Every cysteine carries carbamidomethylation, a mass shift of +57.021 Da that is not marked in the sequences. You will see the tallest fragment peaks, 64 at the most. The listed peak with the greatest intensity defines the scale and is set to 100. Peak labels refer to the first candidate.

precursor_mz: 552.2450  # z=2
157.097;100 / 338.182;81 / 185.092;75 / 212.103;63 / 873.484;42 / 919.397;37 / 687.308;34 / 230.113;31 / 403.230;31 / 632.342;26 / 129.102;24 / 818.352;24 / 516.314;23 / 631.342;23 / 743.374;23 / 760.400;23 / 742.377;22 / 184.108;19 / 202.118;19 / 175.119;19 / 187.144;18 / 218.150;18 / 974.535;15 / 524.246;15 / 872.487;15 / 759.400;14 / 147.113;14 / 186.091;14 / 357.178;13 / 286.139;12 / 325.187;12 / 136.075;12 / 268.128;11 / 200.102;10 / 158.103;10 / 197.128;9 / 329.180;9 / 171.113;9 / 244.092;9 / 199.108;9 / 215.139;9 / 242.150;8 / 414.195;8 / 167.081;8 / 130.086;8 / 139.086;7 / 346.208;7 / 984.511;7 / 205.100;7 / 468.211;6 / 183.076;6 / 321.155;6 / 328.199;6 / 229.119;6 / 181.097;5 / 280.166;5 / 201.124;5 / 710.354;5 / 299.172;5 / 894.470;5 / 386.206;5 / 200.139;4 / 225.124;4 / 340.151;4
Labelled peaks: 136.075 = Y immonium, 157.097 = a2, 167.081 = b2-H2O, 175.119 = y1, 185.092 = b2, 268.128 = b3-H2O, 286.139 = b3, 321.155 = y2-NH3, 338.182 = y2, 524.246 = y4, 687.308 = y5, 818.352 = y6, 919.397 = y7
Possible sequences:
- SPTMYADYR (0.99)
PTMs: none | Error: +0.1 ppm | Organism: Cupriavidus metallidurans | Observed mass: 1102.475 Da

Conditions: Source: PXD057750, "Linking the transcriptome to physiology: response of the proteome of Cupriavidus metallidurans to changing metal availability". The sample comes from Cupriavidus metallidurans CH34. Sample details: medium: Tris-buffered mineral salt medium with sodium gluconate. Protein cleavage by trypsin. Instrument: Orbitrap Exploris 480, HCD.